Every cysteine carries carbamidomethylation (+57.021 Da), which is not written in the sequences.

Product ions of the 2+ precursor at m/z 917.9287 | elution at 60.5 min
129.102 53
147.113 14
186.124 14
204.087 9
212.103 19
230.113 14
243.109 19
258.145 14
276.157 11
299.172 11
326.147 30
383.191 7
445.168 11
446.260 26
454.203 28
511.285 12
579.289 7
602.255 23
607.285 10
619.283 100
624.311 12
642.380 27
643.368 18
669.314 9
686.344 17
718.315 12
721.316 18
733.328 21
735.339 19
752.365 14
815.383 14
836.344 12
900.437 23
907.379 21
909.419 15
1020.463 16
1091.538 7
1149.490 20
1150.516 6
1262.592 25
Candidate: SDQNKLEIADCDGIEK - 0.99
Elemental formula: C74H123N21O31S
Mass error: +0.8 ppm
Intensity explained: 36%
Cleavages seen: 10 of 15
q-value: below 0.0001
Protein match: Uncharacterized protein (NEMVEDRAFT_v1g78945, A7RES5)
Assignments: 147.113 (y1), 276.157 (y2), 446.260 (y4), 721.316 (y6), 836.344 (y7), 907.379 (y8), 1020.463 (y9), 1262.592 (y11), 445.168 (b4), 686.344 (b6), 815.383 (b7), 129.102 (y1-H2O), 258.145 (y2-H2O), 669.314 (b6-NH3), 909.419 (parent-NH3(2+))

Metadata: Sample origin: Nematostella vectensis. The protein sample was treated with trypsin for digestion. These are HCD spectra acquired on Q Exactive.